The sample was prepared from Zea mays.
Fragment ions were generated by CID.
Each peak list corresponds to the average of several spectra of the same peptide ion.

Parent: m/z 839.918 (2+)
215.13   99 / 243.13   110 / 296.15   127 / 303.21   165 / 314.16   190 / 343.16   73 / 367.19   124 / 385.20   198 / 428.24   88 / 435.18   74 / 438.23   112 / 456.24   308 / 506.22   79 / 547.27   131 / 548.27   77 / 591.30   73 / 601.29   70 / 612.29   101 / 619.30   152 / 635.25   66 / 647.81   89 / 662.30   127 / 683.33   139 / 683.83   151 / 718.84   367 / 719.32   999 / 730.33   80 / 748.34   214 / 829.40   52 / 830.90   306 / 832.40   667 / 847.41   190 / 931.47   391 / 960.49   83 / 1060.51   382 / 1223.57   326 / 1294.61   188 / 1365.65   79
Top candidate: EIAAAYEVLGDEDKR (near certain, 99%)
Monoisotopic mass: 1677.8210 Da | Residues the ladder does not order: E1-I2, E12-D13, K14-R15
Fragment matches:
215.13,a2
243.13,b2
296.15,b3-H2O
303.21,y2
314.16,b3
367.19,b4-H2O
385.20,b4
428.24,a5
435.18,int AAYE
438.23,b5-H2O
456.24,b5
547.27,y4
548.27,y4 iso1
591.30,a6
601.29,b6-H2O
612.29,y10^2+
619.30,b6
647.81,y11^2+
662.30,y5
683.33,y12^2+
683.83,y12^2+ iso1
718.84,y13^2+
719.32,y6
730.33,b7-H2O
748.34,b7
829.40,b8-H2O
830.90,prec-H2O^2+
832.40,y7
847.41,b8
931.47,y8
960.49,b9
1060.51,y9
1223.57,y10
1294.61,y11
1365.65,y12